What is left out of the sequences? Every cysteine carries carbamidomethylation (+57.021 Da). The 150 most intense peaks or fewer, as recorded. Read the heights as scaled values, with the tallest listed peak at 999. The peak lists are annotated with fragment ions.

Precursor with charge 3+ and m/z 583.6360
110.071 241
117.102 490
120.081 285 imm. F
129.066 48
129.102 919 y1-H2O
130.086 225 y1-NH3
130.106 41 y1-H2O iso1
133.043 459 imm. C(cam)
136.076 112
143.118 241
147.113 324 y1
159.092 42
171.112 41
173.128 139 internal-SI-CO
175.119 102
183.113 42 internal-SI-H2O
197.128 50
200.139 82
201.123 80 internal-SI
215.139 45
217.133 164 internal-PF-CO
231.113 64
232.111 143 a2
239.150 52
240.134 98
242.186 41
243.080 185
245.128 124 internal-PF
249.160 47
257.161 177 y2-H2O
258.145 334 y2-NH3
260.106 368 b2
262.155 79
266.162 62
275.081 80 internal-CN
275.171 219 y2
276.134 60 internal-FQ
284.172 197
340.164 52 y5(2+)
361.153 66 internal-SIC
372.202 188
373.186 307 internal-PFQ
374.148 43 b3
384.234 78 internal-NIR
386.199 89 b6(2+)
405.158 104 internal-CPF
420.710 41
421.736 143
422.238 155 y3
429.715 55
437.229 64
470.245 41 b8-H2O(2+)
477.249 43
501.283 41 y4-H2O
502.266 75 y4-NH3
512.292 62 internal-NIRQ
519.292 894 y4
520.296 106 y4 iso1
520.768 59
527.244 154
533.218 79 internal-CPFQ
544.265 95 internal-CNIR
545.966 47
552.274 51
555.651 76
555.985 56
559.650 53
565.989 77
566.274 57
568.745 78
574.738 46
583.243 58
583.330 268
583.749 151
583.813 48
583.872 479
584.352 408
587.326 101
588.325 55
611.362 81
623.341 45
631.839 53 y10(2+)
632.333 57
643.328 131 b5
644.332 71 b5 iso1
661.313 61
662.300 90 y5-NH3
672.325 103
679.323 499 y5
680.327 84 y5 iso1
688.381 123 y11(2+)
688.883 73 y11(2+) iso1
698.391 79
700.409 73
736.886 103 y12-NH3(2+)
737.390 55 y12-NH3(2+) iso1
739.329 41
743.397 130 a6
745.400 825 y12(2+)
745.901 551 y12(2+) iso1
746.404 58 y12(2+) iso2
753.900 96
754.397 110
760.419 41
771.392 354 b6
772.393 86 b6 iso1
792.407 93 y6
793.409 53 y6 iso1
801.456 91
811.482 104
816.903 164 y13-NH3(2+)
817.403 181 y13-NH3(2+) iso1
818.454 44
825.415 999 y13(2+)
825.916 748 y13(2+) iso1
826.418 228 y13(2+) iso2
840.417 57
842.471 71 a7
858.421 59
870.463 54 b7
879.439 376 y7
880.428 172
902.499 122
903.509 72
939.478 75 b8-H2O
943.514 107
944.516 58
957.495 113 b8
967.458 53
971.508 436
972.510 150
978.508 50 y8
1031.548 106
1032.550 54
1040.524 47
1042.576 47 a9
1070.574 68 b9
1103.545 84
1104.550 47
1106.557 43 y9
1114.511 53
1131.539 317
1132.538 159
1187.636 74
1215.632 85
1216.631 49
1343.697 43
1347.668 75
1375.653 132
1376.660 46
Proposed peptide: VCNIRQVSICPFQK
Conf.: almost certain
Runners-up: -
Modified residues: only the fixed ones | Molecular formula: C75H125N23O21S2 | Calculated monoisotopic mass: 1747.8862 Da | Mass error: -0.0 ppm | Bonds covered: 13 of 13 | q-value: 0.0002 | Residues whose order the peaks leave open: none

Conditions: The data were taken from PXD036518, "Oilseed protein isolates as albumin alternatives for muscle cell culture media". Recorded for this sample: organism: Brassica napus; material: rapeseed protein isolate; extract: alkaline extraction, acid precipitation, soluble at pH 7.2, ultrafiltration 3 kDa. Proteins were digested with trypsin. Instrument = Orbitrap Exploris 480; fragmentation = HCD.